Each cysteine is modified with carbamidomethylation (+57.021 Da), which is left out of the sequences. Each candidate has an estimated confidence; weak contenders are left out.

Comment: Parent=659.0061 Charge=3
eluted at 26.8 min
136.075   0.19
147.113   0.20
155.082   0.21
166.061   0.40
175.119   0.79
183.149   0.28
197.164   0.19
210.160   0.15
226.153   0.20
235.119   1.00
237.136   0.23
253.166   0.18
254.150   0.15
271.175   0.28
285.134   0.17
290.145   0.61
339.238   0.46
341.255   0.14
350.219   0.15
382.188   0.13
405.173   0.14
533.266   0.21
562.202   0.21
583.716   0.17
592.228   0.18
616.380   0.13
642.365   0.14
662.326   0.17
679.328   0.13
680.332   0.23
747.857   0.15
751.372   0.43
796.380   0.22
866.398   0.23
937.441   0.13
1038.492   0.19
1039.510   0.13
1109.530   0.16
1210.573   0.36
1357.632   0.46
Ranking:
* (carb)-KVIPHFTATADAFKDDR (confident)
Mods: carbamylation on the N-terminus
Precursor mass error: +0.3 ppm
Matched intensity: 64%
Backbone bonds with an ion: 15 of 16
Taxon: Homo sapiens
Matched peaks: 235.119 is int PH | 175.119 is y1 | 290.145 is y2 | 1357.632 is y12 | 751.372 is y6 | 1210.573 is y11 | 271.175 is b2 | 866.398 is y7 | 680.332 is y5 | 796.380 is y14^2 | 533.266 is y4 | 1038.492 is y9 | 253.166 is b2-18 | 662.326 is y5-18 | 285.134 is int HF | 1109.530 is y10 | 254.150 is b2-17 | 747.857 is y13^2 | 405.173 is y3 | 937.441 is y8 | 382.188 is int PHF | 679.328 is y12^2

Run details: This sample is of Homo sapiens origin. Conditions of this sample: material: lung tissue; clinical group: lung squamous cell carcinoma tumor; method: label-free LC-MS/MS, Q Exactive, basic reversed-phase fractionation; fraction: bRPLC fraction 12. Peptides were generated by digestion with trypsin. Fragmentation type: HCD.